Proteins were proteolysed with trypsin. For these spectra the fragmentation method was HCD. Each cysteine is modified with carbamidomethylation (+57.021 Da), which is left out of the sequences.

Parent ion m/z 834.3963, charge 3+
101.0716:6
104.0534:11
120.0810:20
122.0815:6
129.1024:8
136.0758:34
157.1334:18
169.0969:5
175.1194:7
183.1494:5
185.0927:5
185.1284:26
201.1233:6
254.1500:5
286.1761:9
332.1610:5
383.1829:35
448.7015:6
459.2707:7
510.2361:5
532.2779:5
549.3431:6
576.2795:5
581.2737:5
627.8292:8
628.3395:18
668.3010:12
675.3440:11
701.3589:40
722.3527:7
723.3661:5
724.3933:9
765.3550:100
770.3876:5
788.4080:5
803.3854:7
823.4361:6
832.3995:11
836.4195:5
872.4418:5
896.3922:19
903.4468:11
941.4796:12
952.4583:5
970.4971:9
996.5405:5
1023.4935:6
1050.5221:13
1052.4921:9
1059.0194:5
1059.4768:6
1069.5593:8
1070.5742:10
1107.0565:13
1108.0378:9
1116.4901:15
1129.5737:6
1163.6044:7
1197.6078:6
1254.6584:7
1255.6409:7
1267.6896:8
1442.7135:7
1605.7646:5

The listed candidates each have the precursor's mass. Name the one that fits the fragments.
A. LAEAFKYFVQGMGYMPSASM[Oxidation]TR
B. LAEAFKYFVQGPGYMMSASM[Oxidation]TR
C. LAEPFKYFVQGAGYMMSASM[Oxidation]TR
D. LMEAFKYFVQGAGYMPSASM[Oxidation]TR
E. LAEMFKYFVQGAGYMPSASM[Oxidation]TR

Answer: A
The counts of b and y ions that match are 21 for A, 12 for B, 5 for C, 14 for D and 15 for E.

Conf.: 99%
Assigned peaks: 101.07 is Q immonium, 104.05 is M immonium, 120.08 is F immonium, 136.08 is Y immonium, 157.13 is a2, 175.12 is y1, 185.09 is PS internal, 185.13 is b2, 286.18 is a3, 383.18 is y7^2, 448.70 is y8^2, 510.24 is y4, 532.28 is b5, 581.27 is y5, 627.83 is b11^2, 668.30 is y6, 701.36 is y7-64, 765.36 is y7, 803.39 is b14^2, 823.44 is b7, 832.40 is y8-64, 896.39 is y8, 952.46 is b17-17^2, 970.50 is b8, 1059.48 is y9, 1069.56 is b9, 1116.49 is y10, 1197.61 is b10, 1254.66 is b11, 1442.71 is b13, 1605.76 is b14